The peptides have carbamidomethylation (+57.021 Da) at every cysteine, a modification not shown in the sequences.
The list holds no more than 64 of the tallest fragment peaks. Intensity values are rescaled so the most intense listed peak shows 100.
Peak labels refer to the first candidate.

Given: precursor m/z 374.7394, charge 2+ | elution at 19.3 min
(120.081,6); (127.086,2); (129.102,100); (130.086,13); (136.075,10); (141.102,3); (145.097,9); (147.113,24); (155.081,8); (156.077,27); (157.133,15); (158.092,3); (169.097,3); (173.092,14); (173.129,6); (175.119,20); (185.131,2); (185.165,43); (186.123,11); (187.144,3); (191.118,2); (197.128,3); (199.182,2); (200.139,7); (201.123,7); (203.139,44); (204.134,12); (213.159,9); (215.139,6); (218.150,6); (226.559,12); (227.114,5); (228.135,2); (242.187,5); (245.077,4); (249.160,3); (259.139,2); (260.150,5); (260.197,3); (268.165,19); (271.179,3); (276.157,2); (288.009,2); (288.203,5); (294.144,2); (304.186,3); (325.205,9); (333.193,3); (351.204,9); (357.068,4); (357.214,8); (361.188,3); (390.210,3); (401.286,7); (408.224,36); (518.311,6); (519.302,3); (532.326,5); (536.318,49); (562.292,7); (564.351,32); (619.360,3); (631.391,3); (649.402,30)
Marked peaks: 147.113 [y1] | 204.134 [y2] | 351.204 [y3] | 408.224 [y4] | 536.318 [y5] | 649.402 [y6] | 325.205 [y6 2+] | 213.159 [b2] | 129.102 [y1-H2O] | 130.086 [y1-NH3] | 186.123 [y2-H2O] | 333.193 [y3-H2O] | 390.210 [y4-H2O] | 260.150 [y5-NH3 2+] | 185.165 [a2] | 120.081 [immonium F]
Top hit: VLKGFGK (prob. 99%)
Modified residues: none
Calculated mass: 747.4643 Da
Bonds covered: 6 of 6
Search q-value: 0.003
Precursor neutral mass: 747.464 Da
Order not shown by the fragments: none

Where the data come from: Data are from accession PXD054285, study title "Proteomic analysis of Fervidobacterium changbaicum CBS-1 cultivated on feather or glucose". The specimen is from Fervidobacterium changbaicum. Comparative shotgun proteomics of the thermophilic bacterium Fervidobacterium changbaicum CBS-1 grown anaerobically on chicken feather or glucose as sole carbon source. Cellular proteome and exoproteome were analysed to find enzymes involved in feather keratin degradation. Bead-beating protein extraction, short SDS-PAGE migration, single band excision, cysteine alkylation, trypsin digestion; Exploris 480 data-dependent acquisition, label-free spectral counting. Sample details: strain: CBS-1; genome: CP026721. Proteins were proteolysed with trypsin. The peptides were measured on Orbitrap Exploris 480.